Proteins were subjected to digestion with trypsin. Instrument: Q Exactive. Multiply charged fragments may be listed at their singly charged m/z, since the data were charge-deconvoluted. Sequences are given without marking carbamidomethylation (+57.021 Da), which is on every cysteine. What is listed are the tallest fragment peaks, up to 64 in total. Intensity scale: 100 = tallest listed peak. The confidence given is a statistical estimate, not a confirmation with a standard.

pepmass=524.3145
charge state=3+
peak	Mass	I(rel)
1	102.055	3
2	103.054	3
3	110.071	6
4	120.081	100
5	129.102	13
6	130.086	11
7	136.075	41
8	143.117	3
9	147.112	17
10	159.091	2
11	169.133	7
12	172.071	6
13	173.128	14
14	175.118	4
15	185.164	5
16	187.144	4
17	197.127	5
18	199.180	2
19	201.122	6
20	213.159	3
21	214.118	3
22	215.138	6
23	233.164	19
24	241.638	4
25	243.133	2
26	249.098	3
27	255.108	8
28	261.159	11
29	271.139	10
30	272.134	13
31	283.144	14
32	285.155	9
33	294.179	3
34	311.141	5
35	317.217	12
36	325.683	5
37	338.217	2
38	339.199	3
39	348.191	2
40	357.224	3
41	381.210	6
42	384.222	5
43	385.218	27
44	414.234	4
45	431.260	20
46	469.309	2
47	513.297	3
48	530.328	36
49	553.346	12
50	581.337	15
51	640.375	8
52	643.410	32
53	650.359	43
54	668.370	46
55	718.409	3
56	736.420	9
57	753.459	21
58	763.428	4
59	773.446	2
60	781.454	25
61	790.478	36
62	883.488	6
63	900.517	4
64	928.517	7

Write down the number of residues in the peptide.
A total of 14 residues.

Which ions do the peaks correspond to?
147.11 y1 +K
317.22 y3 +GI
431.26 y4 +N
530.33 y5 +V
643.41 y6 +L
790.48 y7 +F
272.13 b2 +DR
385.22 b3 +I
241.64 b4(2+) +P
581.34 b5 +V
668.37 b6 +S
781.45 b7 +I
928.52 b8 +F
129.10 y1-H2O
130.09 y1-NH3
414.23 y4-NH3
513.30 y5-NH3
773.45 y7-NH3
255.11 b2-NH3
650.36 b6-H2O
325.68 b6-H2O(2+)
357.22 a3
553.35 a5
640.38 a6
753.46 a7
169.13 PV-CO internal
172.07 NG internal
173.13 SI-CO internal
185.16 LV-CO internal
197.13 PV internal
201.12 SI internal
213.16 LV internal
214.12 VN internal
233.16 IF-CO internal
261.16 IF internal
271.14 VNG internal
285.16 NGI internal
348.19 SIF internal
384.22 LVNG internal
120.08 F immonium

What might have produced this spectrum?
DRIPVSIFLVNGIK - very strong

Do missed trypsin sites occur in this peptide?
Missed cleavage count: 1; located after R2.

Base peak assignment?
m/z 120.081 is identified as F immonium, representing the immonium ion of phenylalanine.